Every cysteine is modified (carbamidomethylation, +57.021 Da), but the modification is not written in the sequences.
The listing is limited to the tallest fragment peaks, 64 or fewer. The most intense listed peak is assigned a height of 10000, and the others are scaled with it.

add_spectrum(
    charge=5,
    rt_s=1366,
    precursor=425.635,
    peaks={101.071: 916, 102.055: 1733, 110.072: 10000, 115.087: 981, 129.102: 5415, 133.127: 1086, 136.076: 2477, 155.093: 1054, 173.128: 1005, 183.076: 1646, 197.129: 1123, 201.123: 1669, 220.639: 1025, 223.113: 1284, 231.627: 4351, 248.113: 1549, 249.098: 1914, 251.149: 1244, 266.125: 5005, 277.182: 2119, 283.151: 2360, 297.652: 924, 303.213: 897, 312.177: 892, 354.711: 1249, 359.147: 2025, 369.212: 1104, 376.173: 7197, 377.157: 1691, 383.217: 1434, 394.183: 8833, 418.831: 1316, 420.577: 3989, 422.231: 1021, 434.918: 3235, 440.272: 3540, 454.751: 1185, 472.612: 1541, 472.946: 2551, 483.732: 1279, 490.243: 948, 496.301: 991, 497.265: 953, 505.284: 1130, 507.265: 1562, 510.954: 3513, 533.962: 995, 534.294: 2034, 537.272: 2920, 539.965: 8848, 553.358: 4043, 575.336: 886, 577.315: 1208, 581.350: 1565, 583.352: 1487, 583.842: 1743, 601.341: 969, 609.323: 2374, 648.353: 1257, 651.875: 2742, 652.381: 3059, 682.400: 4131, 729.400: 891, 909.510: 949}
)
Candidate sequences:
1) HQQLSDLHKQNLEIHRK, almost certain
Mods: none; Formula: C91H150N32O27; Calculated monoisotopic mass: 2123.1348 Da; Intensity explained: 65%; Residues the ladder does not order: H1-Q2, K9-L12, R16-K17
Ions assigned: 303.21 y2 | 440.27 y3 | 220.64 y3(2+) | 553.36 y4 | 277.18 y4(2+) | 682.40 y5 | 583.35 y9(2+) | 651.88 y10(2+) | 434.92 y10(3+) | 472.61 y11(3+) | 510.95 y12(3+) | 539.97 y13(3+) | 266.13 b2 | 394.18 b3 | 507.27 b4 | 297.65 b5(2+) | 129.10 y1-H2O | 248.11 b2-H2O | 249.10 b2-NH3 | 376.17 b3-H2O | 377.16 b3-NH3 | 490.24 b4-NH3 | 422.23 precursor-NH3(5+) | 173.13 int LS-CO | 201.12 int LS | 251.15 int LH | 101.07 imm(Q) | 102.06 imm(E) | 110.07 imm(H) | 472.95 y11(3+) isotope | 652.38 y10(2+) isotope

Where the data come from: Source species: Homo sapiens. Recorded for this sample: extract: whole proteome; method: triplex SILAC (light/medium/heavy), basic reversed-phase fractionation, Q Exactive; silac mix: light lenalidomide 1 uM, medium lenalidomide 10 uM, heavy DMSO; fraction: 04. The digestion used trypsin. Fragmentation by HCD.